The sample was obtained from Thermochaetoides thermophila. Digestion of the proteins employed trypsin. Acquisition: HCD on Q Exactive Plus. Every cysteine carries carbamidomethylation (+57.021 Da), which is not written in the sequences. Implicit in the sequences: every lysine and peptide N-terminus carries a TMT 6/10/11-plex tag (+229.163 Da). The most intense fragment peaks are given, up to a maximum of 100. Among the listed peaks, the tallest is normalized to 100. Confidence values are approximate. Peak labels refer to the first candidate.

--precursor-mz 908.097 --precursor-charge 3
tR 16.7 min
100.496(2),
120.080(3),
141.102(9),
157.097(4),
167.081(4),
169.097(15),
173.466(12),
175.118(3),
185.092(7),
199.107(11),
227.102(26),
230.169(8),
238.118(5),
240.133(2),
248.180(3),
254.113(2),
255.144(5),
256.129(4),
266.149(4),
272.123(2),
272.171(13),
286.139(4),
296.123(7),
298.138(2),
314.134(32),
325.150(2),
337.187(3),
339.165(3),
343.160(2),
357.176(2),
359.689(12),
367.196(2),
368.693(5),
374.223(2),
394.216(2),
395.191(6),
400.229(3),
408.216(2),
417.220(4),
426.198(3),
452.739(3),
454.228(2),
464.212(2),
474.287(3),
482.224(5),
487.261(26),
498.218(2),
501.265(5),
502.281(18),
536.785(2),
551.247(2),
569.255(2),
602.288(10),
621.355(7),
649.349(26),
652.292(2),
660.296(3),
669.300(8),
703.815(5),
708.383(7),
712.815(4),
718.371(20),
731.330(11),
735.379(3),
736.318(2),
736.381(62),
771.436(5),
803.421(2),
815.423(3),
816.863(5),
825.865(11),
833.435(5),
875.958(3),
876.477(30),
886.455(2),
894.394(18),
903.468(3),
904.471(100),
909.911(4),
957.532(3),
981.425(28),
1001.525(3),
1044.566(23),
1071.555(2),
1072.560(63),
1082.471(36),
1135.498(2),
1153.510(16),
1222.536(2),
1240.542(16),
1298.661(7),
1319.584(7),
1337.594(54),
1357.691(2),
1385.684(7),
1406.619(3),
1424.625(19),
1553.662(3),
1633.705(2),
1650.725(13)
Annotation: 175.118 -> y1 +R | 272.171 -> y2 +P | 400.229 -> y3 +Q | 487.261 -> y4 +S | 602.288 -> y5 +D | 731.330 -> y6 +E | 894.394 -> y7 +Y | 981.425 -> y8 +S | 1082.471 -> y9 +T | 1153.510 -> y10 +A | 1240.542 -> y11 +S | 1337.594 -> y12 +P | 669.300 -> y12²⁺ | 1424.625 -> y13 +S | 712.815 -> y13²⁺ | 1553.662 -> y14 +E | 1650.725 -> y15 +P | 825.865 -> y15²⁺ | 909.911 -> y17²⁺ +PA | 374.223 -> b2 +SG | 502.281 -> b3 +Q | 649.349 -> b4 +F | 736.381 -> b5 +S | 833.435 -> b6 +P | 904.471 -> b7 +A | 1001.525 -> b8 +P | 1072.560 -> b9 +A | 1298.661 -> b11 +PE | 1385.684 -> b12 +S | 255.144 -> y2-NH3 | 1135.498 -> y10-H2O | 1222.536 -> y11-H2O | 1319.584 -> y12-H2O | 660.296 -> y12-H2O²⁺ | 1406.619 -> y13-H2O | 703.815 -> y13-H2O²⁺ | 1633.705 -> y15-NH3 | 816.863 -> y15-H2O²⁺ | 718.371 -> b5-H2O | 815.423 -> b6-H2O | 886.455 -> b7-H2O | 474.287 -> a3 | 621.355 -> a4 | 708.383 -> a5 | 876.477 -> a7 | 1044.566 -> a9 | 1357.691 -> a12 | 141.102 -> PA-CO internal | 157.097 -> SP-CO internal | 167.081 -> SP-H2O internal | 169.097 -> PA internal | 185.092 -> SP internal | 199.107 -> PE-CO internal | 227.102 -> PE internal | 238.118 -> SPA-H2O internal | 240.133 -> APA internal | 254.113 -> SPS-H2O internal | 256.129 -> SPA internal | 266.149 -> PAP internal | 272.123 -> SPS internal | 296.123 -> PES-H2O internal | 298.138 -> APE internal | 314.134 -> PES internal | 337.187 -> PAPA internal | 343.160 -> SPSA internal | 357.176 -> PSAT internal | 395.191 -> PAPE internal | 482.224 -> PAPES internal | 498.218 -> PESPS internal | 569.255 -> PESPSA internal | 120.080 -> immonium F | 230.169 -> cleaved tag
Match: SGQFSPAPAPESPSATSYEDSQPR - 0.99
Mods: only the fixed ones
Calculated monoisotopic mass: 2721.2721 Da
Backbone bonds with an ion: 22 of 23
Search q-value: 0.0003
From protein: Cholesterol oxidase (CTHT_0027980, G0S7F7)
Position in protein: 67-90
Protein's organism: Chaetomium thermophilum
Precursor neutral mass: 2721.269 Da